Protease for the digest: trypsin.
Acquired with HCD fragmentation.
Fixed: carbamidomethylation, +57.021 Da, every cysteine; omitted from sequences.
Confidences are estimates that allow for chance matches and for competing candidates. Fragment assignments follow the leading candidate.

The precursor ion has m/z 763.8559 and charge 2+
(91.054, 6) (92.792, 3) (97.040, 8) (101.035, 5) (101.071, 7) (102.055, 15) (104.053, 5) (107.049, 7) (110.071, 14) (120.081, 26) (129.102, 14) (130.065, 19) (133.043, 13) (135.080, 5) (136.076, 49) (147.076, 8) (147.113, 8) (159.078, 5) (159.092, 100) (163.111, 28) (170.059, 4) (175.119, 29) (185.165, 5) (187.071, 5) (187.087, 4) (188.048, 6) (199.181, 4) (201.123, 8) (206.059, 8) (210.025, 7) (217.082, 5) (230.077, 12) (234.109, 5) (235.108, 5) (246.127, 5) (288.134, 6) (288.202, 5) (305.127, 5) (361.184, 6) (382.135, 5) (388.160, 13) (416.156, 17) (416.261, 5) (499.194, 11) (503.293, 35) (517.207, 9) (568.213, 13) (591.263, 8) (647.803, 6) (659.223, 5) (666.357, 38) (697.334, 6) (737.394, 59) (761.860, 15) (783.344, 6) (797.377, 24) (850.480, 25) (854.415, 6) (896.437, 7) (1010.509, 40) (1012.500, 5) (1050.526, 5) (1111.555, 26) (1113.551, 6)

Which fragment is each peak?
175.119,y1
288.202,y2
416.261,y3
503.293,y4
666.357,y5
737.394,y6
850.480,y7
1010.509,y8
1111.555,y9
101.035,b1
230.077,b2
416.156,b3
517.207,b4
499.194,b4-H2O
659.223,b5-H2O
388.160,a3
235.108,internal AY
288.134,internal WT
101.071,immonium Q
102.055,immonium E
133.043,immonium C(cam)
136.076,immonium Y
159.092,immonium W

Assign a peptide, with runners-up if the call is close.
1. [+43.0058]-GEWTCIAYSQLR [0.99]

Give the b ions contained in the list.
b1, b2, b3 and b4.